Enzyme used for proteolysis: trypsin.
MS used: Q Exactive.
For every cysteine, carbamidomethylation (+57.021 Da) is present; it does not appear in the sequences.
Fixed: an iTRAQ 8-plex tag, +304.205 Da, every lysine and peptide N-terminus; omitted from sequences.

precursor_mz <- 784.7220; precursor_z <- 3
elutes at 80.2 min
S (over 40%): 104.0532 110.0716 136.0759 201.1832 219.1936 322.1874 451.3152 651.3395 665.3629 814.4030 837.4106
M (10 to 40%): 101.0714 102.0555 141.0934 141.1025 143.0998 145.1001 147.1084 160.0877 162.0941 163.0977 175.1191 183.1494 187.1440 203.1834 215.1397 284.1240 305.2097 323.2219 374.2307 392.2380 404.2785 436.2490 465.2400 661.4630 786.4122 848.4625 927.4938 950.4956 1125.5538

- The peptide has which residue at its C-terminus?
  Arginine (R).

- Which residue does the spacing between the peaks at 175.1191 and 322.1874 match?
  Difference 147.0683, in line with phenylalanine (F) (residue mass 147.0684).

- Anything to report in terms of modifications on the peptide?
  No, none to report.

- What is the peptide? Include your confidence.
  MSQYLESMQIGDTIEFR
Conf.: high

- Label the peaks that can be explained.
  136.0759  Imm-Y
814.4030  b4
837.4106  y7
651.3395  b3
322.1874  y2
665.3629  y5
104.0532  Imm-M
950.4956  y8
175.1191  y1
436.2490  b1
101.0714  Imm-Q
927.4938  b5
1125.5538  b7-H2O
215.1397  TI internal
786.4122  a4
102.0555  Imm-E
187.1440  TI-CO internal

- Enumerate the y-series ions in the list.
  y1, y2, y5, y7 and y8.

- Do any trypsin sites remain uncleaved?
  It has none.

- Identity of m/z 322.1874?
  Ion y2 is the peak at m/z 322.1874: the last 2 residues (FR), charge 1+.

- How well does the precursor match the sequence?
  m/z calculated: 784.7221. Resulting error: -0.1 ppm.